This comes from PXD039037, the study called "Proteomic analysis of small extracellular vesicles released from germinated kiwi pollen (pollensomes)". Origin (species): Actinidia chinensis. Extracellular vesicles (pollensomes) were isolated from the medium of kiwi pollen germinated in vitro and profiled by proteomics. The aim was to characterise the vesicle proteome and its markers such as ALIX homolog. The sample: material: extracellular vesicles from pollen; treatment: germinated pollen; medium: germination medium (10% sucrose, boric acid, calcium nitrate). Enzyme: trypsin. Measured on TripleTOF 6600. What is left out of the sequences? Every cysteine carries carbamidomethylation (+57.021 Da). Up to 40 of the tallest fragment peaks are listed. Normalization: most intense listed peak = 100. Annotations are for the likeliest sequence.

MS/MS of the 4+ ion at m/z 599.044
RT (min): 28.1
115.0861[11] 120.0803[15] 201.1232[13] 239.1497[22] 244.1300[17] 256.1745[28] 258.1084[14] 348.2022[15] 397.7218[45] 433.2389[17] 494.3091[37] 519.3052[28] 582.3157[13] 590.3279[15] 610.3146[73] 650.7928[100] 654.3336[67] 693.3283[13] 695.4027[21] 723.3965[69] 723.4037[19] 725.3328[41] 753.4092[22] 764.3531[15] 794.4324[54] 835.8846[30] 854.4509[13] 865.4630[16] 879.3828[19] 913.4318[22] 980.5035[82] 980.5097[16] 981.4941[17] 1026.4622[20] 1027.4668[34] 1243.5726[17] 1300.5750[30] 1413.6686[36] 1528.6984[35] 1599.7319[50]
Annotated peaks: {"120.0803": "b2-NH3++", "239.1497": "b2-NH3", "256.1745": "b2", "258.1084": "int AAD", "348.2022": "int PLH", "397.7218": "b7++", "433.2389": "b8++", "494.3091": "y4", "582.3157": "a5", "610.3146": "b5", "650.7928": "y11++", "654.3336": "y5", "695.4027": "a6", "723.3965": "b6", "753.4092": "y6", "794.4324": "b7", "835.8846": "y15++", "865.4630": "b8", "913.4318": "y7", "980.5035": "b9", "1027.4668": "y8", "1243.5726": "y10", "1300.5750": "y11", "1413.6686": "y12", "1528.6984": "y13", "1599.7319": "y14"}
Candidates, best first:
1. VRPPCLAADIGSENCVCPLHK (almost certain, 99%)
Mods: only the fixed ones
Matched intensity: 79%
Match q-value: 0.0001
Protein: Serine decarboxylase (CEY00_Acc11579, A0A2R6R2Q8)
Location: 452-472
Species: Actinidia chinensis
Residues the ladder does not order: V1-R2, P3-C5, S12-E13, P18-K21